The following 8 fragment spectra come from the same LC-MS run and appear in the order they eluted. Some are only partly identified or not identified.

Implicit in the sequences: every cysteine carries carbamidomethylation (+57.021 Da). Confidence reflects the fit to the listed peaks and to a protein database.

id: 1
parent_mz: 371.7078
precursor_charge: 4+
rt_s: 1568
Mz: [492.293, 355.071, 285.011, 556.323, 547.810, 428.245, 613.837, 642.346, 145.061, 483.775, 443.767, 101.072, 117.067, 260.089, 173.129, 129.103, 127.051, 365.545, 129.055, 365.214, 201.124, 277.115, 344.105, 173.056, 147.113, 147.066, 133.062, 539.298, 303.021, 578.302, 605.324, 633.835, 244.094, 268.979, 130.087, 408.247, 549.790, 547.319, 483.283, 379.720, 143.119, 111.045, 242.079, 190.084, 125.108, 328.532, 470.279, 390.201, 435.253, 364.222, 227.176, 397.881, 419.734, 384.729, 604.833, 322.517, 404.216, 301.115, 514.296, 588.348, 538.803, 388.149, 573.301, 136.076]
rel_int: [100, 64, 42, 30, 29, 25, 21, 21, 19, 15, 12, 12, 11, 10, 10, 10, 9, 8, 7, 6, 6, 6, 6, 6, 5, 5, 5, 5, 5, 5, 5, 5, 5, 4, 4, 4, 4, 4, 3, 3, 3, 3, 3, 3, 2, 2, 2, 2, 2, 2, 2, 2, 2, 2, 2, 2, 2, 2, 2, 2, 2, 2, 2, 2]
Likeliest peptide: LSGDQPAARTPRSK
Estimated confidence: very high, 99%
Mass error: +7.9 ppm
Intensity explained: 61%
Bonds covered: 8 of 13
Peak identities: [(147.113, "y1 +K"), (588.348, "y5"), (408.247, "y7^2 +AR"), (443.767, "y8^2 +A"), (492.293, "y9^2 +P"), (328.532, "y9^3"), (556.323, "y10^2 +Q"), (613.837, "y11^2 +D"), (642.346, "y12^2 +G"), (201.124, "b2 +LS"), (129.103, "y1-H2O"), (130.087, "y1-NH3"), (470.279, "y4-NH3"), (435.253, "y8-NH3^2"), (483.283, "y9-H2O^2"), (483.775, "y9-NH3^2"), (547.319, "y10-H2O^2"), (547.810, "y10-NH3^2"), (604.833, "y11-H2O^2"), (605.324, "y11-NH3^2"), (633.835, "y12-NH3^2"), (173.129, "a2"), (117.067, "internal-SG-CO"), (127.051, "internal-SG-H2O"), (145.061, "internal-SG"), (173.056, "internal-GD"), (242.079, "internal-SGD-H2O"), (244.094, "internal-DQ"), (260.089, "internal-SGD"), (301.115, "internal-GDQ"), (388.149, "internal-SGDQ"), (101.072, "immonium Q")]

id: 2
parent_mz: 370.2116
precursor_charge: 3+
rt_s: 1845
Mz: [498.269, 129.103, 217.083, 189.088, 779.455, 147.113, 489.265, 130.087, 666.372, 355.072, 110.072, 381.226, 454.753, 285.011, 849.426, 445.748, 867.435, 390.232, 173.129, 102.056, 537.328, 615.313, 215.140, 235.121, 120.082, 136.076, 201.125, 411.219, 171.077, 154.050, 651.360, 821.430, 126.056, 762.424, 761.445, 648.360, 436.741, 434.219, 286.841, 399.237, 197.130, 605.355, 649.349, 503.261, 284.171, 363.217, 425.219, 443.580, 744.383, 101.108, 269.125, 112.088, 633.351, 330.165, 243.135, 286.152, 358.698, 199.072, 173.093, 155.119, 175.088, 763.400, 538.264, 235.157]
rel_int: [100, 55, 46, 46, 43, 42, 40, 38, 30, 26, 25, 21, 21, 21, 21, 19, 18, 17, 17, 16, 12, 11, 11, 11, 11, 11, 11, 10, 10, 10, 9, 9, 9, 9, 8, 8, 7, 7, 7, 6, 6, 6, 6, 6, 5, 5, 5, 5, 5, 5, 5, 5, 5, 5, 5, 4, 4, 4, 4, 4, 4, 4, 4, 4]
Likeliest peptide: LSELERPHK
Estimated confidence: very high, 99%
Mass error: +8.4 ppm
Intensity explained: 72%
Bonds covered: 8 of 8
Peak identities: [(147.113, "y1 +K"), (284.171, "y2 +H"), (381.226, "y3 +P"), (537.328, "y4 +R"), (666.372, "y5 +E"), (779.455, "y6 +L"), (390.232, "y6^2"), (454.753, "y7^2 +E"), (498.269, "y8^2 +S"), (201.125, "b2 +LS"), (330.165, "b3 +E"), (129.103, "y1-H2O"), (130.087, "y1-NH3"), (363.217, "y3-H2O"), (648.360, "y5-H2O"), (649.349, "y5-NH3"), (761.445, "y6-H2O"), (762.424, "y6-NH3"), (445.748, "y7-H2O^2"), (489.265, "y8-H2O^2"), (173.129, "a2"), (189.088, "internal-SE-CO"), (199.072, "internal-SE-H2O"), (215.140, "internal-EL-CO"), (217.083, "internal-SE"), (235.121, "internal-PH"), (243.135, "internal-EL"), (286.152, "internal-ER"), (399.237, "internal-LER"), (101.108, "immonium K"), (102.056, "immonium E"), (110.072, "immonium H"), (112.088, "immonium R-NH3")]

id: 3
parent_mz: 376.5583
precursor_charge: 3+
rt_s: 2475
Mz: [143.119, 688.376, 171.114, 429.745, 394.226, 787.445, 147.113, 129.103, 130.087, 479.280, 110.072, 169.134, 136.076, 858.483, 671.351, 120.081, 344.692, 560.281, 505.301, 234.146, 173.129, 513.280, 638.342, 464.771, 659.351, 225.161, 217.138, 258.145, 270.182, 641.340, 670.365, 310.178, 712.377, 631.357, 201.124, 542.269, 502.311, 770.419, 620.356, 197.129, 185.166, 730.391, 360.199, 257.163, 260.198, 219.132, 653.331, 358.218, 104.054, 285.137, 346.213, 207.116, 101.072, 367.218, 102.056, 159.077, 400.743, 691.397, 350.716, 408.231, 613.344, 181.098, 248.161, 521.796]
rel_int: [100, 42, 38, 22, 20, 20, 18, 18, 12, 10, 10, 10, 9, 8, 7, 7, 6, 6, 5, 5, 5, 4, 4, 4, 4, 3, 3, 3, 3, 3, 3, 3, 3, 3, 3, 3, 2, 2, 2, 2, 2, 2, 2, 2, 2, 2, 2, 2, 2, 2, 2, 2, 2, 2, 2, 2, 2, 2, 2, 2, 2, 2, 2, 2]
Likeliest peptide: GLVAVGERAQK
Estimated confidence: very high, 99%
Mass error: +6.4 ppm
Intensity explained: 73%
Bonds covered: 8 of 10
Peak identities: [(147.113, "y1 +K"), (346.213, "y3 +AQ"), (502.311, "y4 +R"), (631.357, "y5 +E"), (688.376, "y6 +G"), (344.692, "y6^2"), (787.445, "y7 +V"), (394.226, "y7^2"), (858.483, "y8 +A"), (429.745, "y8^2"), (479.280, "y9^2 +V"), (171.114, "b2 +GL"), (270.182, "b3 +V"), (129.103, "y1-H2O"), (130.087, "y1-NH3"), (257.163, "y2-H2O"), (258.145, "y2-NH3"), (613.344, "y5-H2O"), (670.365, "y6-H2O"), (671.351, "y6-NH3"), (770.419, "y7-NH3"), (143.119, "a2"), (101.072, "immonium Q"), (102.056, "immonium E")]

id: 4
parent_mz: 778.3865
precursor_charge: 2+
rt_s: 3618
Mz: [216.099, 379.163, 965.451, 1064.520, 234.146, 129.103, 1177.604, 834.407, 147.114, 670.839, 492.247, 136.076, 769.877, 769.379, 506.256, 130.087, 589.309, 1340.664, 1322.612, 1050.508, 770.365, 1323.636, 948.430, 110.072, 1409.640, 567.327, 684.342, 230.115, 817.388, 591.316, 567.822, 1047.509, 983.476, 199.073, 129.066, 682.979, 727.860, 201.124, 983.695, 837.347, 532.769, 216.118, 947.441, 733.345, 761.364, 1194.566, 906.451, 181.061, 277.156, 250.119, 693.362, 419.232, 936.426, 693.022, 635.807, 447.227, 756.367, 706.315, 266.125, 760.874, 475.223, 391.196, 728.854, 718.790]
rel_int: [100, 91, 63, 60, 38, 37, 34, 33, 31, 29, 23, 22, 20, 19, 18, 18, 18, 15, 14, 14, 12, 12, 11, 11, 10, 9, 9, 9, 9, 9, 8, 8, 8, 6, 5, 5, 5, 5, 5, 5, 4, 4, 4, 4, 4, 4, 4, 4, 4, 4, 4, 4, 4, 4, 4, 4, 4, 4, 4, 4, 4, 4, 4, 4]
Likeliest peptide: TNYLVMGRDSGQSK
Estimated confidence: very high, 99%
Mass error: +8.0 ppm
Intensity explained: 81%
Bonds covered: 10 of 13
Peak identities: [(147.114, "y1 +K"), (234.146, "y2 +S"), (506.256, "y5 +SGQ"), (834.407, "y8 +GRD"), (965.451, "y9 +M"), (1064.520, "y10 +V"), (532.769, "y10^2"), (1177.604, "y11 +L"), (589.309, "y11^2"), (1340.664, "y12 +Y"), (670.839, "y12^2"), (727.860, "y13^2 +N"), (216.099, "b2 +TN"), (379.163, "b3 +Y"), (492.247, "b4 +L"), (591.316, "b5 +V"), (1050.508, "b9"), (1194.566, "b11 +SG"), (1322.612, "b12 +Q"), (129.103, "y1-H2O"), (130.087, "y1-NH3"), (817.388, "y8-NH3"), (947.441, "y9-H2O"), (948.430, "y9-NH3"), (1323.636, "y12-NH3"), (199.073, "b2-NH3"), (475.223, "b4-NH3"), (761.364, "b7-H2O"), (769.379, "prec-H2O^2"), (769.877, "prec-NH3^2"), (277.156, "internal-YL"), (391.196, "internal-NYL"), (136.076, "immonium Y")]

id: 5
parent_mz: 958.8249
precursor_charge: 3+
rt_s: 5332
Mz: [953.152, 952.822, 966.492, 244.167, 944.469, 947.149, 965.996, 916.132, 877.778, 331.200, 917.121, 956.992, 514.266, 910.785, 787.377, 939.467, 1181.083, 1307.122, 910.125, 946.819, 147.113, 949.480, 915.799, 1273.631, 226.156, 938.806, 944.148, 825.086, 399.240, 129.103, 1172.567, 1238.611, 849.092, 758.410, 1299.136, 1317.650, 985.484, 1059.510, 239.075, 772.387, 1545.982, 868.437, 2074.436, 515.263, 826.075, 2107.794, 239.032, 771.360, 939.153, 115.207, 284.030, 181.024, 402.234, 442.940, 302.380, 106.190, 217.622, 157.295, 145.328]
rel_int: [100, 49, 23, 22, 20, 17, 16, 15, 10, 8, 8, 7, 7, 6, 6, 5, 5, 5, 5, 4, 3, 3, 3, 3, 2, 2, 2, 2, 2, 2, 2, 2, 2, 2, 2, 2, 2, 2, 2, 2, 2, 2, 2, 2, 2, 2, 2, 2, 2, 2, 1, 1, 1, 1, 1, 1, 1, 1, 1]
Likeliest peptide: EIRDQERGGRTYVGVVDGENELASPK
Estimated confidence: high, 90%
Mass error: +9.1 ppm
Intensity explained: 70%
Bonds covered: 10 of 25
Peak identities: [(147.113, "y1 +K"), (244.167, "y2 +P"), (331.200, "y3 +S"), (402.234, "y4 +A"), (758.410, "y7 +NEL"), (944.469, "y9 +GE"), (1059.510, "y10 +D"), (1181.083, "y22^2"), (1238.611, "y23^2 +D"), (826.075, "y23^3"), (399.240, "b3 +EIR"), (514.266, "b4 +D"), (771.360, "b6 +QE"), (965.996, "b17^2"), (129.103, "y1-H2O"), (226.156, "y2-H2O"), (1172.567, "y22-NH3^2"), (966.492, "b8-H2O"), (772.387, "b13-NH3^2"), (956.992, "b17-H2O^2"), (985.484, "b18-H2O^2"), (1307.122, "b24-H2O^2"), (952.822, "prec-H2O^3"), (953.152, "prec-NH3^3")]

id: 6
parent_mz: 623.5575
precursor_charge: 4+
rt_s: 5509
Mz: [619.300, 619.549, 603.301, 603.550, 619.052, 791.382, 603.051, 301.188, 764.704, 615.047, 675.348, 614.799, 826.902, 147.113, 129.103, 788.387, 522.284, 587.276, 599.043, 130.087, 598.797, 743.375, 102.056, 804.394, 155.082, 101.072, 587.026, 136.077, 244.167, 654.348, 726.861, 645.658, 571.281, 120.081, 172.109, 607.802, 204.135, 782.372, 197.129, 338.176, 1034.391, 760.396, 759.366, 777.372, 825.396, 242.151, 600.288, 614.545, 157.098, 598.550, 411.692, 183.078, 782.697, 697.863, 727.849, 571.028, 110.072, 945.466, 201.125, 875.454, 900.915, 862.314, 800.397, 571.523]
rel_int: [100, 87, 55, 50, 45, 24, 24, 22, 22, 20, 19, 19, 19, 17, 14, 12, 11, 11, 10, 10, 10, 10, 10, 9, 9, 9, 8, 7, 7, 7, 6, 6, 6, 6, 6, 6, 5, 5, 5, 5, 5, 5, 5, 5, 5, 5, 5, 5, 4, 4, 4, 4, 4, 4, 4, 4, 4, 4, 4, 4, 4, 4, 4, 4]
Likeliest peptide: QASAAEDRIRELEEAM[Oxidation]AGERDK
Estimated confidence: low, 60%
Peak identities: [(147.113, "y1 +K"), (675.348, "y6"), (338.176, "y6^2"), (411.692, "y7^2 +M[Oxidation]"), (764.704, "y20^3"), (788.387, "y21^3 +A"), (782.372, "b21^3"), (129.103, "y1-H2O"), (130.087, "y1-NH3"), (587.276, "y5-NH3"), (183.078, "b2-NH3"), (726.861, "b13-NH3^2"), (791.382, "b14-NH3^2"), (826.902, "b15-NH3^2"), (101.072, "a1"), (172.109, "a2"), (619.052, "prec-H2O^4"), (619.300, "prec-NH3^4"), (102.056, "immonium E"), (619.549, "prec-NH3^4 isotope")]

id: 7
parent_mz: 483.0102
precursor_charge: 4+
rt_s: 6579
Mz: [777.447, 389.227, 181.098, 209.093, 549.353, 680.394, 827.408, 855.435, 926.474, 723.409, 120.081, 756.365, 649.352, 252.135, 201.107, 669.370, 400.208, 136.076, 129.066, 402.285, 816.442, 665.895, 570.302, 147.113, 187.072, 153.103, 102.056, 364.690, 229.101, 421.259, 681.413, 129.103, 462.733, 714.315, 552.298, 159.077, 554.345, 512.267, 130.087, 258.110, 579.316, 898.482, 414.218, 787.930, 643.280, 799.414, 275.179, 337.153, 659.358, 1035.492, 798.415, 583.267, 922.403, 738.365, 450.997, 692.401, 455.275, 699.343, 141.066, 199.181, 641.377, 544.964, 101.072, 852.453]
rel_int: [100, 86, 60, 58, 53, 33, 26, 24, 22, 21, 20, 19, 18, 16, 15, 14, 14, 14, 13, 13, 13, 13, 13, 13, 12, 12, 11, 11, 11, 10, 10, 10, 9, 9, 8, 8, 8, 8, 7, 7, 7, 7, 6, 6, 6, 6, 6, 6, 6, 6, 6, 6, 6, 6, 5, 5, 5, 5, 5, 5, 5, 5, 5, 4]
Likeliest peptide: EPAGEN[Deamidated]GGRALVPMFVRK
Estimated confidence: very high, 99%
Mass error: +9.3 ppm
Intensity explained: 57%
Bonds covered: 9 of 17
Peak identities: [(147.113, "y1 +K"), (402.285, "y3 +VR"), (549.353, "y4 +F"), (275.179, "y4^2"), (680.394, "y5 +M"), (777.447, "y6 +P"), (389.227, "y6^2"), (665.895, "y12^2"), (723.409, "y13^2 +N[Deamidated]"), (787.930, "y14^2 +E"), (816.442, "y15^2 +G"), (129.103, "y1-H2O"), (130.087, "y1-NH3"), (209.093, "b2-H2O"), (337.153, "b4-H2O"), (922.403, "b10-H2O"), (1035.492, "b11-H2O"), (102.056, "a1"), (101.072, "internal-AG-CO"), (129.066, "internal-AG"), (159.077, "internal-GE-CO"), (187.072, "internal-GE"), (201.107, "internal-PM-CO"), (229.101, "internal-PM"), (258.110, "internal-AGE"), (120.081, "immonium F")]

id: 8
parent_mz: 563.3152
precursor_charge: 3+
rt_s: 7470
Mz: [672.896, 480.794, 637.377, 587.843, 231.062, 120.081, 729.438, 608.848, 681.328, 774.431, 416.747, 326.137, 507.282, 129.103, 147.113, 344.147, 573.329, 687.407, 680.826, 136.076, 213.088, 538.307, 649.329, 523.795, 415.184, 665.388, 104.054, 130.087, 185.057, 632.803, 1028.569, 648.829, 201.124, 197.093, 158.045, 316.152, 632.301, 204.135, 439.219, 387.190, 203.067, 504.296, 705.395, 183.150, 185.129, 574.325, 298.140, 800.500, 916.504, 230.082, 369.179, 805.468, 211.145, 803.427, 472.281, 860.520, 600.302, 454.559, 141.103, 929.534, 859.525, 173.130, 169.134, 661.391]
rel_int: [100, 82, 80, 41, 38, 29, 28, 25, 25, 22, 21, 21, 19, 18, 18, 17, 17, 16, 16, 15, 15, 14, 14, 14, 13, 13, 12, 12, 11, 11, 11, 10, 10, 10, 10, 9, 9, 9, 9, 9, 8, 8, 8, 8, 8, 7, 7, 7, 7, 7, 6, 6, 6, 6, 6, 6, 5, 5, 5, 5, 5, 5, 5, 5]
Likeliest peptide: N[Deamidated]DLAVVDVRIGMTRK
Estimated confidence: very high, 99%
Mass error: +8.9 ppm
Intensity explained: 54%
Bonds covered: 7 of 14
Peak identities: [(147.113, "y1 +K"), (480.794, "y8^2"), (538.307, "y9^2 +D"), (587.843, "y10^2 +V"), (637.377, "y11^2 +V"), (672.896, "y12^2 +A"), (729.438, "y13^2 +L"), (231.062, "b2 +N[Deamidated]D"), (344.147, "b3 +L"), (415.184, "b4 +A"), (129.103, "y1-H2O"), (130.087, "y1-NH3"), (687.407, "y6-H2O"), (472.281, "y8-NH3^2"), (326.137, "b3-H2O"), (203.067, "a2"), (316.152, "a3"), (387.190, "a4"), (185.129, "internal-LA"), (104.054, "immonium M")]

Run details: Origin (species): Homo sapiens. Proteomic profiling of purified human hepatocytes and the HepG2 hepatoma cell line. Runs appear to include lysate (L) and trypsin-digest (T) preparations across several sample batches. The protease used was trypsin. The spectra were recorded with HCD fragmentation.